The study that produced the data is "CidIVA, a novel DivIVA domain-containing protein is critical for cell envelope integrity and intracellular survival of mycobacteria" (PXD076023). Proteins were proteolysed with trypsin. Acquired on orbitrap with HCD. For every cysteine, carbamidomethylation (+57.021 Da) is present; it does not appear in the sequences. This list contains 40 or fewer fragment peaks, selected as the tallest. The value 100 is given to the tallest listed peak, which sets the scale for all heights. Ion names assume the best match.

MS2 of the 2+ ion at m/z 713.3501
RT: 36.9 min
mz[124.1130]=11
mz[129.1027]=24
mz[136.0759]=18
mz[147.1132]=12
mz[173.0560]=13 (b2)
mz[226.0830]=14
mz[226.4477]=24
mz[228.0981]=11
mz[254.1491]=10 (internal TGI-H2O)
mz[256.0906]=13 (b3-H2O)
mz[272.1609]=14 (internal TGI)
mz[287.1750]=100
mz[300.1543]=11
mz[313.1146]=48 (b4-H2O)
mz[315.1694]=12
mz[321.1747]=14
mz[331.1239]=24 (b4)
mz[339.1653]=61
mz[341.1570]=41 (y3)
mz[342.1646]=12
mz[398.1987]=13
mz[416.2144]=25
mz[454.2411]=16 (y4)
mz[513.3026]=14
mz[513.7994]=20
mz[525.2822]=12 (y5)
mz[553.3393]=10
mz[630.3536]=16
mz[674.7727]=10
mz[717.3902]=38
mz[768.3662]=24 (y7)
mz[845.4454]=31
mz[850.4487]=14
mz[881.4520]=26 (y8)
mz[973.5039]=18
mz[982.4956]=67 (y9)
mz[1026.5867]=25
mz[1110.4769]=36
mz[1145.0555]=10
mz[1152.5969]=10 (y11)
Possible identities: {"DGTGITLNEALHAN": "99%"}
Elemental formula: C59H96N18O23 | Precursor error: -2.8 ppm | Share of listed intensity explained: 35% | Cleavages seen: 9 of 13 | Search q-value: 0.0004